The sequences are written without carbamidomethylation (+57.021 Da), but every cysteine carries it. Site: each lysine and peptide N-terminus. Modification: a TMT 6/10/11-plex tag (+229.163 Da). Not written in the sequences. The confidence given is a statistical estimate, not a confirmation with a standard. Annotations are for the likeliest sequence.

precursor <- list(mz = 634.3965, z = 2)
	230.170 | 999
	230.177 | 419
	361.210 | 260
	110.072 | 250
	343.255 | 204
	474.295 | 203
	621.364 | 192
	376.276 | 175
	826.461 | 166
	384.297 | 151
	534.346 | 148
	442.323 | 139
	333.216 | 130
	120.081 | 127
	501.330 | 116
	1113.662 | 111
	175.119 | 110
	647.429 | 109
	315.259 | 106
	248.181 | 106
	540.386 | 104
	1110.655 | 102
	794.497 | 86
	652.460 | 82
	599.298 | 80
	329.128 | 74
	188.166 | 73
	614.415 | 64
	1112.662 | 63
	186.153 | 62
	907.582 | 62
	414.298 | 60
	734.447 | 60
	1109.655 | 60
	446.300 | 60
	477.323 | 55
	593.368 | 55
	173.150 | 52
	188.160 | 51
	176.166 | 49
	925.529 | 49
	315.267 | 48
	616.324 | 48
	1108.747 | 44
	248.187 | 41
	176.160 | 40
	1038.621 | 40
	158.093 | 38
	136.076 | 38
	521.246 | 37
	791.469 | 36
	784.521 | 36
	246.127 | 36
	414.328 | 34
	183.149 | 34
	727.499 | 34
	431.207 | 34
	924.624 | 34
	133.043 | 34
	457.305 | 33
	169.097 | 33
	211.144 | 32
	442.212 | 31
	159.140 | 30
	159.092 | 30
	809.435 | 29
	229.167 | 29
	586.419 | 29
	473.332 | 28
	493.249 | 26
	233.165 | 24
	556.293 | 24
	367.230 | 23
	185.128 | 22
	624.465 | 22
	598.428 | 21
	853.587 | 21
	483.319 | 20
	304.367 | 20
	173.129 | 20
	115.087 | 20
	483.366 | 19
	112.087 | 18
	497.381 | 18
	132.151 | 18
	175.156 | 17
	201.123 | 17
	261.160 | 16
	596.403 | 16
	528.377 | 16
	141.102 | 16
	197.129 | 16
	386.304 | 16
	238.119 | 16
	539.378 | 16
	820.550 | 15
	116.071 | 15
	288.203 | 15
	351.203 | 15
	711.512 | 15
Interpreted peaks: immonium R-NH3 112.087, immonium C(cam) 133.043, y1-NH3 158.093, y1 175.119, intact tag 230.170, y2 288.203, a1 315.259, b1 343.255, a2 414.328, y3-NH3 431.207, b2 442.323, b3 539.378, y5-NH3 599.298, y5 616.324, a4 624.465, b4 652.460, y7-NH3 809.435, b6 820.550, y7 826.461, y8 925.529
Top candidate: LVPLPACLR, probability 90%
Matched intensity: 31%
Backbone bonds with an ion: 7 of 8
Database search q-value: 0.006
Protein: Telomerase protein component 1 (TEP1, Q99973)
Stretches of unproven order: P5-A6

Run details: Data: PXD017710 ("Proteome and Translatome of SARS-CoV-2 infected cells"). Taxonomy: Homo sapiens. Protein digestion was performed with trypsin. Which instrument and fragmentation? Q Exactive HF and HCD.